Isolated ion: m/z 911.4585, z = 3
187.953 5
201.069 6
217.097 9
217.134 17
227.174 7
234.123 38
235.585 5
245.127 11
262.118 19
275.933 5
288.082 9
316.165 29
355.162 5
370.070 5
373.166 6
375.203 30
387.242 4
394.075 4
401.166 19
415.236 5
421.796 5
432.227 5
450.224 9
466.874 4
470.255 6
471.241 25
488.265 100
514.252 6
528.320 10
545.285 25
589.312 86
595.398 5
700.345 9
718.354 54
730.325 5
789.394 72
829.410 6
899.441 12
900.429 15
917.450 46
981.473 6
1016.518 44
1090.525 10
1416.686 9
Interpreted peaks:
| m/z | ion |
|---|---|
| 488.265 | y4 |
| 589.312 | y5 +T |
| 718.354 | y6 +E |
| 789.394 | y7 +A |
| 917.450 | y8 +Q |
| 1016.518 | y9 +V |
| 1416.686 | y13 |
| 262.118 | b2 +NF |
| 375.203 | b3 +I |
| 432.227 | b4 +G |
| 1090.525 | b10 |
| 470.255 | y4-H2O |
| 471.241 | y4-NH3 |
| 700.345 | y6-H2O |
| 899.441 | y8-H2O |
| 900.429 | y8-NH3 |
| 450.224 | y8-H2O^2 |
| 234.123 | a2 |
| 201.069 | PC internal |
| 217.134 | PF-CO internal |
| 227.174 | LL internal |
| 245.127 | PF internal |
| 288.082 | GDD internal |
| 316.165 | PFA internal |
| 401.166 | LGDD internal |
| 415.236 | PFAV internal |
| 528.320 | PFAVL internal |
Top candidate: NFIGDEPFAVLLGDDIVQAETPCLR - fairly high
Modifications: none; Mass error: +0.3 ppm; Matched intensity: 87%; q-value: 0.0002; Observed mass: 2731.354 Da

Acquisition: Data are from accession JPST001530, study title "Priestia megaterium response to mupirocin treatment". The sample material stems from Priestia megaterium NBRC 15308 = ATCC 14581. The sample: strain: NBRC 15308 (ATCC 14581). The enzyme used for digestion was trypsin. Mass spectrometer used: Q Exactive.